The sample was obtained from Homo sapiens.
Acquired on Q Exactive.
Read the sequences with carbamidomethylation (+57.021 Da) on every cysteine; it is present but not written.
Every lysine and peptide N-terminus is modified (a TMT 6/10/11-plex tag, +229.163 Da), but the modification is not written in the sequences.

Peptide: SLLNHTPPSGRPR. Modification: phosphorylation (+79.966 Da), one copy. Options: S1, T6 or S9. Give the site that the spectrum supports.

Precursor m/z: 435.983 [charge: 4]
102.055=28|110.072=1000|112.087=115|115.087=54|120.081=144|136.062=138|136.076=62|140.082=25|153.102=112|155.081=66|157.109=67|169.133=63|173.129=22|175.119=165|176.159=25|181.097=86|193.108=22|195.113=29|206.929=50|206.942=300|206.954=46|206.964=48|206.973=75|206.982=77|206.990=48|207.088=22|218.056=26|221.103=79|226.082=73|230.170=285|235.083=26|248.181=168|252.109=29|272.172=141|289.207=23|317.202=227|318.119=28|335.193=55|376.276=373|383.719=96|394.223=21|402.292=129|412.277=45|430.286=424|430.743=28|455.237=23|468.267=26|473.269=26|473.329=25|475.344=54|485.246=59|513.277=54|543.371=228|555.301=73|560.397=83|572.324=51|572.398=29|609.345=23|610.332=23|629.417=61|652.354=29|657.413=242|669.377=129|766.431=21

What is seen for y6++ at 335.193, y7++ at 383.719 and y6 at 669.377 fits T6 and does not fit S9. The ions b2 at 430.286, b3 at 543.371 and b4 at 657.413 fit T6 and not S1. The modification sits at T6, so the peptide is SLLNHT[+79.9663]PPSGRPR.

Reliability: almost certain
Annotated peaks: 110.07 [imm H]; 112.09 [imm R-NH3]; 157.11 [y1-H2O]; 175.12 [y1]; 195.11 [internal PP]; 230.17 [cleaved tag]; 252.11 [internal NH]; 272.17 [y2]; 289.21 [a1]; 317.20 [b1]; 335.19 [y6++]; 383.72 [y7++]; 402.29 [a2]; 412.28 [b2-H2O]; 430.29 [b2]; 468.27 [y4-NH3]; 543.37 [b3]; 555.30 [y5-NH3]; 572.32 [y5]; 629.42 [a4]; 652.35 [y6-NH3]; 657.41 [b4]; 669.38 [y6]; 766.43 [y7]